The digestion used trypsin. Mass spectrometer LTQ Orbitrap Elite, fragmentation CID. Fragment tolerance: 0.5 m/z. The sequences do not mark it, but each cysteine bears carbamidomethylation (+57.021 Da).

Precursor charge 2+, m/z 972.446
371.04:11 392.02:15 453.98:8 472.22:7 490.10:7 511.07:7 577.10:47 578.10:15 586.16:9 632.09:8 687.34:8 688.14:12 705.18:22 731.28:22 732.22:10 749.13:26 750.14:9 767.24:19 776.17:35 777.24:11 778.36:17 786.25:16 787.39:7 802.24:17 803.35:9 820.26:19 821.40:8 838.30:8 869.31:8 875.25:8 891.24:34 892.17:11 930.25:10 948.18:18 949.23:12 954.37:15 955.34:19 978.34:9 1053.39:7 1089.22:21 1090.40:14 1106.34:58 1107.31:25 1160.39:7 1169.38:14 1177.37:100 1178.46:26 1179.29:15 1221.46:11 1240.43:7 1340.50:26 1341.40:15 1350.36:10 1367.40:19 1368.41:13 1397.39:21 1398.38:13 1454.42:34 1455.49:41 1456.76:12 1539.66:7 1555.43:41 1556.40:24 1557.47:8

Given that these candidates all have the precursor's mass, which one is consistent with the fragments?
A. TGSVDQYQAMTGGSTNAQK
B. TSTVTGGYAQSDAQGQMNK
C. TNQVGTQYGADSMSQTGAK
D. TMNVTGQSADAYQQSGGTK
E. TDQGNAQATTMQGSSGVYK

Option B.

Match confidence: confident
Interpreted peaks: 392.02 is y3; 577.10 is y5; 705.18 is y6; 776.17 is y7; 891.24 is y8; 978.34 is y9; 1106.34 is y10; 1177.37 is y11; 1340.50 is y12; 1397.39 is y13; 1454.42 is y14; 1555.43 is y15; 778.36 is y15^2; 490.10 is b5; 767.24 is b8; 838.30 is b9; 1053.39 is b11; 1367.40 is b14; 688.14 is y6-NH3; 1160.39 is y11-NH3; 869.31 is y17-H2O^2; 371.04 is b4-H2O; 472.22 is b5-H2O; 586.16 is b7-H2O; 749.13 is b8-H2O; 820.26 is b9-H2O; 1221.46 is b13-H2O; 1350.36 is b14-NH3; 578.10 is y5 M+1; 750.14 is b8-H2O M+1; 777.24 is y7 M+1; 821.40 is b9-H2O M+1; 892.17 is y8 M+1; 1107.31 is y10 M+1; 1178.46 is y11 M+1; 1341.40 is y12 M+1; 1368.41 is b14 M+1; 1398.38 is y13 M+1; 1556.40 is y15 M+1